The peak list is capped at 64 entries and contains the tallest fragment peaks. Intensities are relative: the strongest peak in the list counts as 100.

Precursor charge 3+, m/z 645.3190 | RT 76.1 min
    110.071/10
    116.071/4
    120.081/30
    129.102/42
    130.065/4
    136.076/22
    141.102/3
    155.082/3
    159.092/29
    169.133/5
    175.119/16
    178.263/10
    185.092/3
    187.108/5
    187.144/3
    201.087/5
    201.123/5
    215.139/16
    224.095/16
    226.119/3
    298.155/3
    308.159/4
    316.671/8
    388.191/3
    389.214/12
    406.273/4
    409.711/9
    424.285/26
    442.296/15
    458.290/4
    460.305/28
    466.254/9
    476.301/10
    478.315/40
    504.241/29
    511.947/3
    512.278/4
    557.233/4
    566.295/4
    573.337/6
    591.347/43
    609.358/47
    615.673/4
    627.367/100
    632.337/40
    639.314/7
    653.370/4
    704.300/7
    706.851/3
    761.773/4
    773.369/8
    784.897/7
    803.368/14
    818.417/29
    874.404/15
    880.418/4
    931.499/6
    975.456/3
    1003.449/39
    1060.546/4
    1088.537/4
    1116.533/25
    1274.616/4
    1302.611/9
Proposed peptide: (pyro)-QSSDRFVAELWKDVDR, confident, 99%
Modified residues: cyclisation to pyroglutamate on the N-terminus | Elemental formula: C85H128N24O28 | Calculated monoisotopic mass: 1932.9330 Da | Share of listed intensity explained: 43% | Bond coverage: 10 of 15 | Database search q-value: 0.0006 | From protein: Myosin-10 (MYH10, P35580) | Protein positions: 609-624 | Neutral mass: 1932.935 Da
Marked peaks: imm. F (120.081), imm. W (159.092), y1 (175.119), internal-AE (201.087), y5-NH3++ (308.159), y5++ (316.671), y3 (389.214), y6++ (409.711), y7++ (466.254), y4 (504.241), b5 (557.233), y9++ (566.295), y5 (632.337), p-H2O+++ (639.314), b6 (704.300), b12-H2O++ (706.851), b13++ (773.369), b7 (803.368), y6 (818.417), b8 (874.404), b15++ (880.418), y7 (931.499), a9 (975.456), b9 (1003.449), y8 (1060.546), a10 (1088.537), b10 (1116.533), a11 (1274.616), b11 (1302.611)

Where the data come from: Species of origin: Homo sapiens. Experimental condition: material: brain tumor tissue; clinical group: medulloblastoma; extract: HLA class II immunoprecipitation (Tü39 and L243). The samples were not digested with a protease. Instrument = Orbitrap Fusion Lumos; fragmentation = HCD.